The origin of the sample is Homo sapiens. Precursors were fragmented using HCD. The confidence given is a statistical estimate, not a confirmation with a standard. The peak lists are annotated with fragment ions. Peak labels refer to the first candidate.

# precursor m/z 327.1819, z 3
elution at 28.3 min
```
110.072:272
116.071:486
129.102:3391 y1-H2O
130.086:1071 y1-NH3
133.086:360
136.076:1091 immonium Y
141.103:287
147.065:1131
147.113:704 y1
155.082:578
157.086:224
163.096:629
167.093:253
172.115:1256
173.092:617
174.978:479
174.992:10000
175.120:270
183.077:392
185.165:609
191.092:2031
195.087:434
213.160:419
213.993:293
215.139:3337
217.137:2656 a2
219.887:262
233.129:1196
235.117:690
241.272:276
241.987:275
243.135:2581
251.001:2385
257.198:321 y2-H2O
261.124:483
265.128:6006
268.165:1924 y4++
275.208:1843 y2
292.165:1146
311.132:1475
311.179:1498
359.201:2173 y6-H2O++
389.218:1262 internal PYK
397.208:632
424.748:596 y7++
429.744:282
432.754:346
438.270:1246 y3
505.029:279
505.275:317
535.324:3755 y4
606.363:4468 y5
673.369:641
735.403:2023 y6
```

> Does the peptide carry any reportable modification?
Nope.

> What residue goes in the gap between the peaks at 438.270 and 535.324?
The gap is 97.054, which matches proline (P), residue mass 97.053.

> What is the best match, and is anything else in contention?
MLEAPYKK
How sure: 0.99
Runners-up: nothing close